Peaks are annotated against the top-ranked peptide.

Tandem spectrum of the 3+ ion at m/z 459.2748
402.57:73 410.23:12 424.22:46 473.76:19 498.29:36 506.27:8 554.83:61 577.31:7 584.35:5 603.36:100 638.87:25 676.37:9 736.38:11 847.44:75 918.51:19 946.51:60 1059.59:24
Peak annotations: 498.29 = y9 2+, 554.83 = y10 2+ +L, 603.36 = y11 2+ +P, 638.87 = y12 2+ +A, 676.37 = b6, 506.27 = internal PLTH(+57.02)
First choice: VAPLTH(+57.02)AVGNVLK
How sure: outside chance

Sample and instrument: The sample analysed here came from Arabidopsis thaliana. Sample details: strain: Col-0; time: 2.5 weeks growth; medium: soil, 16 hour photoperiod. Proteolysis was carried out with trypsin. MS used: Q Exactive.